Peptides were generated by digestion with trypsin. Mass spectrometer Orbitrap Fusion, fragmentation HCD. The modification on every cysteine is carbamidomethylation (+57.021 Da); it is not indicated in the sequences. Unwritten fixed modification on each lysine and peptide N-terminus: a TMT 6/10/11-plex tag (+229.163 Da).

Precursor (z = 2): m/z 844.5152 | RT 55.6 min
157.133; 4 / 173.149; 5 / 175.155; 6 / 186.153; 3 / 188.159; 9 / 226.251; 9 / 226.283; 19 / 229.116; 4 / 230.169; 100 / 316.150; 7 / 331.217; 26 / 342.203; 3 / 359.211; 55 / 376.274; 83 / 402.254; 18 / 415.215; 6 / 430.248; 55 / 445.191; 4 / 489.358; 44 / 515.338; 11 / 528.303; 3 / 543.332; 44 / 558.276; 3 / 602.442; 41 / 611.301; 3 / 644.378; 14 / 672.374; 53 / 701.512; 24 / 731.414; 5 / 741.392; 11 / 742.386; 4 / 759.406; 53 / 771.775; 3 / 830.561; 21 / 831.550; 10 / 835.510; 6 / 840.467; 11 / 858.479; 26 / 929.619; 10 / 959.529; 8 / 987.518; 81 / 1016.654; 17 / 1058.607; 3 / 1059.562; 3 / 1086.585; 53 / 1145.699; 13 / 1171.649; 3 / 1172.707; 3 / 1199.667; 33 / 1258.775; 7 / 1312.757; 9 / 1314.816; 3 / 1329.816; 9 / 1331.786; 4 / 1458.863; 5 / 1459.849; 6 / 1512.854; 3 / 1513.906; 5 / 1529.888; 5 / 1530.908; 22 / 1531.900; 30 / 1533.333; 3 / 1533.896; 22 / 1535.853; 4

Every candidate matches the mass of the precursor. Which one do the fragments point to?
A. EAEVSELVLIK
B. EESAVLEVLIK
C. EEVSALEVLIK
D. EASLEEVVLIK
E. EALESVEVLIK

Answer: E

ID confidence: 0.99
Peak annotations:
376.274 → y1
489.358 → y2
602.442 → y3
701.512 → y4
929.619 → y6
1016.654 → y7
1145.699 → y8
1258.775 → y9
1329.816 → y10
359.211 → b1
430.248 → b2
543.332 → b3
672.374 → b4
759.406 → b5
858.479 → b6
987.518 → b7
1086.585 → b8
1199.667 → b9
1312.757 → b10
741.392 → b5-18
840.467 → b6-18
331.217 → a1
402.254 → a2
515.338 → a3
644.378 → a4
731.414 → a5
835.510 → prec-18^2+
229.116 → internal-VE
316.150 → internal-ESV
342.203 → internal-EVL
415.215 → internal-SVEV
445.191 → internal-ESVE
230.169 → cleaved tag